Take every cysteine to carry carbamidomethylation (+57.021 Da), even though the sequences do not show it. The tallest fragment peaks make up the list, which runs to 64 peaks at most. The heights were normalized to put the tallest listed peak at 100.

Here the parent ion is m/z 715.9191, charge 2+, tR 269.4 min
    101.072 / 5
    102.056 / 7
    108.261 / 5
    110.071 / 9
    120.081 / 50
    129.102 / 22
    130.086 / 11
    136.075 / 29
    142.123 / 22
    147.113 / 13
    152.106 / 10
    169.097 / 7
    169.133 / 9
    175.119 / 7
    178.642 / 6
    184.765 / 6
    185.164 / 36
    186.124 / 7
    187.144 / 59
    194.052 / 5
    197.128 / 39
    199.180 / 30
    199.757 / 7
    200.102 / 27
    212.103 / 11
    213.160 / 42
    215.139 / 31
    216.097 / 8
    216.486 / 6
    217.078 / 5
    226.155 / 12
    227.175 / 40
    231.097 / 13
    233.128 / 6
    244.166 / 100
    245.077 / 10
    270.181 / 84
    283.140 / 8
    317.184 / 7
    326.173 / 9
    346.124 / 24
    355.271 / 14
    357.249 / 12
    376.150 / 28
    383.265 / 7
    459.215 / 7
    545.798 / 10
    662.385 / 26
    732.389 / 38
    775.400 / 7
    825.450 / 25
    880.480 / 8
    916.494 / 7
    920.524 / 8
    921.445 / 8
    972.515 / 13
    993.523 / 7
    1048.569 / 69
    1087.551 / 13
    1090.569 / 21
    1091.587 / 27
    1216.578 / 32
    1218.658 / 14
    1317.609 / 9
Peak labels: 270.18 -> b3, 1048.57 -> y9, 213.16 -> b2, 185.16 -> a2, 136.08 -> immonium Y, 129.10 -> y1-H2O, 355.27 -> a4, 147.11 -> y1, 130.09 -> y1-NH3, 283.14 -> int. PAN, 880.48 -> y7, 383.27 -> b4, 102.06 -> immonium E
Sequences that fit:
1. VLGLPANTILEYK | highly likely, 90%
Modifications: none; Calculated mass: 1429.8181 Da; Precursor error: +3.9 ppm; Explained intensity: 28%; Bonds covered: 5 of 12; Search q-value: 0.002; Measured neutral mass: 1429.824 Da
Further peaks fit a co-eluting peptide: LTEDFYGTFLPK [z=2] - 215.14 -> b2, 244.17 -> y2, 357.25 -> y3, 662.39 -> y6, 825.45 -> y7, 972.52 -> y8, 1087.55 -> y9

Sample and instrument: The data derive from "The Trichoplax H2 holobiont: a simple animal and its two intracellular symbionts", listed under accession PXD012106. Biological source: Trichoplax sp. H2. The sample: material: whole animals. Enzymatic digestion was performed using trypsin. MS instrument: Q Exactive | fragmentation: HCD.